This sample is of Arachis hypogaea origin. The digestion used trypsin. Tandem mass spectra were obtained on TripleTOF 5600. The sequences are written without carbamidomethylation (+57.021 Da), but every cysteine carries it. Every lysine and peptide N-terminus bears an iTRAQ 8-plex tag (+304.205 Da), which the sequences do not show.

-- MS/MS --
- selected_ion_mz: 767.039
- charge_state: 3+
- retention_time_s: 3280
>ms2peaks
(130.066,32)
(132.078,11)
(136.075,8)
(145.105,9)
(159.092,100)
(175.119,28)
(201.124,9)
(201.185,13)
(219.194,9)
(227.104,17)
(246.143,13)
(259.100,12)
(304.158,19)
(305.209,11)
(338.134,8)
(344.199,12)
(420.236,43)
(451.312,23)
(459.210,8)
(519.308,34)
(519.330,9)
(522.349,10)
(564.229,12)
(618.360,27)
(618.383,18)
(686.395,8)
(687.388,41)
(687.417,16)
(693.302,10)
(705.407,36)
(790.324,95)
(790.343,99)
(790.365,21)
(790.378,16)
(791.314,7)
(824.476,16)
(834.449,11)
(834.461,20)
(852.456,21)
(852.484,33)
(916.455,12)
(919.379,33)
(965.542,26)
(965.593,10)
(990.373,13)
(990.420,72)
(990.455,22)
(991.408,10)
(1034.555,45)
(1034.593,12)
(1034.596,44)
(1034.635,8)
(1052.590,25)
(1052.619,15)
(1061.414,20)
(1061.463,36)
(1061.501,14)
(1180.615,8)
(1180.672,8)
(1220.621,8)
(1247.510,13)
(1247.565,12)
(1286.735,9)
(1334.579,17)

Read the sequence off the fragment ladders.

The neutral mass is 2298.095 Da for the 3+ precursor at m/z 767.039.

y ladder, starting at 19.018 for water plus a proton, read from the C-terminus:
y1 175.119: +156.101 = R
y2 304.158: +129.039 = E
y? 790.343: +486.185 = a gap, left open
y? 919.379: +129.036 = E
y? 990.420: +71.041 = A
y? 1061.463: +71.043 = A
y? 1334.579: +273.116 = a gap that fits C(+57.02) + L/I, or S + W (order open)
Subtract the last y ion from the whole peptide (MH+): 964.52 = a gap, left open

The b ions, taken from the N-terminus, build up from a proton (1.007):
b1 420.236: +419.229 = D with the terminal +304.21
b2 519.308: +99.072 = V
b3 618.383: +99.075 = V
b4 705.407: +87.024 = S
b5 852.484: +147.077 = F
b7 1052.590: +200.106 = a gap that fits L/I + S, or T + V (order open)

The complement of y 1334.579 lies 113.05 from b 852.484: L/I
The complement of y 1334.579 lies 87.06 from b 1052.590: S
The complement of y 1061.463 lies 186.06 from b 1052.590: W

These steps get as far as DVVSFLSWAAE[gap 486.185]ER, leaving the gaps open. L stands for leucine or isoleucine, which have the same mass.

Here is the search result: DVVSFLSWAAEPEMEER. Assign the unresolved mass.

486.185 = PEME (calculated 486.178)
Its calculated mass is 2298.115 Da, and the precursor gives 2298.095.

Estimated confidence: 99%
Peaks accounted for: immonium W (159.09), y(1) (175.12), internal-LS (201.12), internal-EP (227.10), y(2) (304.16), b(1) (420.24), b(2) (519.31), b(3) (618.38), b(4)-H2O (687.39), b(4) (705.41), y(6) (790.34), b(5)-H2O (834.46), b(5) (852.48), y(7) (919.38), b(6) (965.54), y(8) (990.42), b(7)-H2O (1034.59), b(7) (1052.59), y(9) (1061.46), y(11) (1334.58)